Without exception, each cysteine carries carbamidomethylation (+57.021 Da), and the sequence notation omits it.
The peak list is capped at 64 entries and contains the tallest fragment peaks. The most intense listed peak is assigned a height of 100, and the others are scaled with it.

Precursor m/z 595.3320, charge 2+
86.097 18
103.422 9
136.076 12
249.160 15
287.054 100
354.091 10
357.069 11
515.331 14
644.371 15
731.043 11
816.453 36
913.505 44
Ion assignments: 86.097 (imm L/I) | 136.076 (imm Y) | 249.160 (a2) | 515.331 (y5) | 644.371 (y6) | 816.453 (y8) | 913.505 (y9)
Candidates: {"YIPTAEALVGR": "strong"}
Modified residues: none; Formula: C54H88N14O16; Theoretical neutral mass: 1188.6503 Da; Precursor error: -0.7 ppm; Explained intensity: 52%; From protein: methionine--tRNA ligase (CHLRE_02g087950v5, A0A2K3E124)

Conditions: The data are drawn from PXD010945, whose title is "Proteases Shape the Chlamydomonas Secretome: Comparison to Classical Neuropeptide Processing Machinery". The sample was sourced from Chlamydomonas reinhardtii. The enzyme used for digestion was trypsin. What were the spectra measured on? Orbitrap Fusion.